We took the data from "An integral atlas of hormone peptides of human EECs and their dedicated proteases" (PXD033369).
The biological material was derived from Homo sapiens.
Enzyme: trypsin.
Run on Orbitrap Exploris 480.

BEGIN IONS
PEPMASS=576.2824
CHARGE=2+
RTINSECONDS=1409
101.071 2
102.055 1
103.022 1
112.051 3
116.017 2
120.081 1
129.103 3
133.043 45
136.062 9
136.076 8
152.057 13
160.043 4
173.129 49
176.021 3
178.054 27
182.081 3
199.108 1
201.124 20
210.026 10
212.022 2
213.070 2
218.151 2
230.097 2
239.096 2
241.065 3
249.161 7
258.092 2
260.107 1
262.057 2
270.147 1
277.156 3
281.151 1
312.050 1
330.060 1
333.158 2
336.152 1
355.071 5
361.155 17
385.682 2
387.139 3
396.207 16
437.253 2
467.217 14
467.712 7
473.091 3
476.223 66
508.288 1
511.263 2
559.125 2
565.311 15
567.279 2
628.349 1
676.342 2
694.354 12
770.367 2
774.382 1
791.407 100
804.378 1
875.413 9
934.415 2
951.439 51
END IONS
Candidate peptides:
- TVC(+57.02)PEGARVY 0.99
Chemical formula: C49H78N14O16S
Cleavages seen: 8 of 9
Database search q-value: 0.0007
Precursor neutral mass: 1150.550 Da
Peptide ends: one end was not made by the enzyme
Identified fragments: 791.41 -> y(7), 476.22 -> y(8)^2, 951.44 -> y(8), 173.13 -> a(2), 133.04 -> imm. C(cam), 201.12 -> b(2), 361.16 -> b(3), 396.21 -> y(7)^2, 565.31 -> y(5), 467.22 -> y(8)-H2O^2, 694.35 -> y(6), 136.08 -> imm. Y, 467.71 -> y(8)-NH3^2, 182.08 -> y(1), 676.34 -> y(6)-H2O, 258.09 -> internal-C(+57.02)P, 333.16 -> a(3), 437.25 -> y(3), 511.26 -> internal-PEGAR, 567.28 -> p-H2O^2, 934.42 -> y(8)-NH3, 230.10 -> internal-C(+57.02)P-CO, 508.29 -> y(4), 260.11 -> internal-VC(+57.02), 774.38 -> y(7)-NH3, 281.15 -> y(2), 102.06 -> imm. E